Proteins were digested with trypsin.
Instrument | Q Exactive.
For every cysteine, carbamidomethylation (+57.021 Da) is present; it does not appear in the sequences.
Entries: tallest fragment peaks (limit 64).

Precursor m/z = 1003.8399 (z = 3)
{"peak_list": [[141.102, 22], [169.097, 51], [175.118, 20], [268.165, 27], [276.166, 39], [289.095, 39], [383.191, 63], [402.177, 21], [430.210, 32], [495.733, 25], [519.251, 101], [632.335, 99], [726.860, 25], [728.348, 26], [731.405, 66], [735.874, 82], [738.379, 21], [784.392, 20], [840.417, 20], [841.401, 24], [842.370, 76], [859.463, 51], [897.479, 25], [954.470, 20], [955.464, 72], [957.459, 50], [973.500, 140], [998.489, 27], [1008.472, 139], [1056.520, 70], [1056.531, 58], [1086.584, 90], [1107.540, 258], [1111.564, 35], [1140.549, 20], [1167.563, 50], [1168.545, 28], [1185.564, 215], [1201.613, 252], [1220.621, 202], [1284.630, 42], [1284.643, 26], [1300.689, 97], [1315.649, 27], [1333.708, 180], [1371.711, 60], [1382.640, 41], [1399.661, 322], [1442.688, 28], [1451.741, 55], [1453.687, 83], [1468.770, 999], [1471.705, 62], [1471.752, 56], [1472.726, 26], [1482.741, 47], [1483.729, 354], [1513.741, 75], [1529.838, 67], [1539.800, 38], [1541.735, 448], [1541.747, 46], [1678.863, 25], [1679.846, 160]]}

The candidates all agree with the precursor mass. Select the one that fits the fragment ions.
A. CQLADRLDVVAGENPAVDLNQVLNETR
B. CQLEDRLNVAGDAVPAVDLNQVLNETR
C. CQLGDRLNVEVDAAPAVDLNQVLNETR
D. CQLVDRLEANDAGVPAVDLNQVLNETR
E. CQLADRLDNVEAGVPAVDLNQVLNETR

CQLGDRLNVEVDAAPAVDLNQVLNETR, option C. Matched b and y ion counts: 15 for A, 16 for B, 21 for C, 17 for D and 17 for E.

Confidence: very strong
Matched peaks:
ion	m/z
y1 +R	175.118
y2 +T	276.166
y4 +NE	519.251
y5 +L	632.335
y6 +V	731.405
y7 +Q	859.463
y8 +N	973.500
y9 +L	1086.584
y10 +D	1201.613
y11 +V	1300.689
y12 +A	1371.711
y13 +P	1468.770
y14 +A	1539.800
b2 +CQ	289.095
b3 +L	402.177
b8	957.459
b9 +V	1056.520
b10 +E	1185.564
b11 +V	1284.643
b12 +D	1399.661
b14 +AA	1541.735
y13-NH3	1451.741
b10-H2O	1167.563
b10-NH3	1168.545
b12-NH3	1382.640
b13-NH3	1453.687
a14	1513.741
internal-AP-CO	141.102
internal-AP	169.097
internal-PAV	268.165
internal-PAVD	383.191